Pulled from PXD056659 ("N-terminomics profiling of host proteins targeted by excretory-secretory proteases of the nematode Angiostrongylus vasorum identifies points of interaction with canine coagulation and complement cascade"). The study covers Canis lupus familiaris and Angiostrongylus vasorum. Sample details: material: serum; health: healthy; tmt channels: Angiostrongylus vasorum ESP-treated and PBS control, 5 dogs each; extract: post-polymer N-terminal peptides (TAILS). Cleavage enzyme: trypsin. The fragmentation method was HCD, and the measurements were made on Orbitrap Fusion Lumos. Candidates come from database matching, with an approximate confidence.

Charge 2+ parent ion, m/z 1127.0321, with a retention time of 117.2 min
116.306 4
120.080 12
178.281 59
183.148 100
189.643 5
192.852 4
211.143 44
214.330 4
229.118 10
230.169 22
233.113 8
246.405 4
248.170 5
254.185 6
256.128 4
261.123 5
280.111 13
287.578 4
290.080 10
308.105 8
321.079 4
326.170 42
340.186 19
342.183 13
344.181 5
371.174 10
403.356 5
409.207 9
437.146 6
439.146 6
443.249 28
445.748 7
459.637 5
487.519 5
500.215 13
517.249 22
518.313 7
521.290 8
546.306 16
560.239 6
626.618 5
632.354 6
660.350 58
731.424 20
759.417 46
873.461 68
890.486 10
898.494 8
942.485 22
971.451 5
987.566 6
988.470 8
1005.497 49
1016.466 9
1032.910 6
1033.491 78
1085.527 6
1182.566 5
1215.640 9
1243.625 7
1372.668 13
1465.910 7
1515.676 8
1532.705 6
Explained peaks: y2 (233.113), y4 (443.249), b3 (546.306), b4 (660.350), b5 (759.417), b6 (873.461), b7 (1033.491), b9 (1243.625), b10 (1372.668), b11 (1532.705), b7-NH3 (1016.466), b11-NH3 (1515.676), a3 (518.313), a4 (632.354), a5 (731.424), a7 (1005.497), a9 (1215.640), internal PLD (326.170), internal PIE (340.186), internal MPL (342.183), internal C[+57.0215]PI (371.174), internal EC[+57.0215]F (437.146), internal C[+57.0215]FM (439.146), internal C[+57.0215]PIE (500.215), immonium F (120.080), tag ion (230.169)
Sequences that fit:
* [+229.1629]-TNTNVNC[+57.0215]PIEC[+57.0215]FMPLDV | 99%
Calculated monoisotopic mass: 2252.0479 Da
Precursor mass error: +0.8 ppm
Share of listed intensity explained: 56%
Bond coverage: 10 of 16
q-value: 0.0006
Precursor neutral mass: 2252.050 Da
Specificity: one end was not made by the enzyme